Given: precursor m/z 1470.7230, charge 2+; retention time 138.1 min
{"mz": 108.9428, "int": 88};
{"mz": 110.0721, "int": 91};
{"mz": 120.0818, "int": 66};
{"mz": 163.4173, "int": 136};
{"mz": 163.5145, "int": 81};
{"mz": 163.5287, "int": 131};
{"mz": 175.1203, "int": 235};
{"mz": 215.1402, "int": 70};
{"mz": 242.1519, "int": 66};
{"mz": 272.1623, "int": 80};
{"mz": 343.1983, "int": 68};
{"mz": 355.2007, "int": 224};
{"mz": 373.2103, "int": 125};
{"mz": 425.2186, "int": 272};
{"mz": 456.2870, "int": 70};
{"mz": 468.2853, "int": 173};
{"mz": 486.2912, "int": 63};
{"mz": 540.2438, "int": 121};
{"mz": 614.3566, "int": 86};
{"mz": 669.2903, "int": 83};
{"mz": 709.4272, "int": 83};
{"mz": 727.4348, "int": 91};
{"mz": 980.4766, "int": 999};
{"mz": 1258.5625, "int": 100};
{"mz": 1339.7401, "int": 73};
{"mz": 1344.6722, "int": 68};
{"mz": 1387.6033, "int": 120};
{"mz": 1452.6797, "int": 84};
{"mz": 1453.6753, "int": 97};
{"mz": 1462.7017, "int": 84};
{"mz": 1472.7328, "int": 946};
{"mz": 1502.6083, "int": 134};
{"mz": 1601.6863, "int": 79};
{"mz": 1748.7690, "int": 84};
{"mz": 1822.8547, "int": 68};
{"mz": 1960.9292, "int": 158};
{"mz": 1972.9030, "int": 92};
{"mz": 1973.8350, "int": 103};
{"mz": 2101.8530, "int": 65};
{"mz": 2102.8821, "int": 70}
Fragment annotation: 175.1203 (y1 +R); 425.2186 (y3 +SY); 540.2438 (y4 +D); 669.2903 (y5 +E); 980.4766 (y8 +PTI); 1258.5625 (y10 +YD); 1387.6033 (y11 +E); 1502.6083 (y12 +D); 1601.6863 (y13 +V); 1748.7690 (y14 +F); 272.1623 (b3 +SAL); 373.2103 (b4 +T); 486.2912 (b5 +I); 614.3566 (b6 +Q); 727.4348 (b7 +L); 1339.7401 (b12); 1960.9292 (b17); 355.2007 (b4-H2O); 468.2853 (b5-H2O); 709.4272 (b7-H2O); 215.1402 (int(LT)); 242.1519 (int(IQ)); 343.1983 (int(TIQ)); 110.0721 (immonium H); 120.0818 (immonium F)
Hits:
  SALTIQLIQSHFVDEYDPTIEDSYR	confident
Mods: none | Chemical formula: C131H198N32O45 | Calculated mass: 2939.4189 Da | Precursor error: +4.3 ppm | Matched intensity: 63% | Bonds covered: 15 of 24 | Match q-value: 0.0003

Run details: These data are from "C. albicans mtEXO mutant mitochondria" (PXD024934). Sample species: Candida albicans. Sample conditions: material: isolated mitochondria; extract: FASP trypsin digest. Enzymatic digestion was performed using trypsin. The instrument was LTQ Orbitrap Elite, and the fragmentation method was HCD.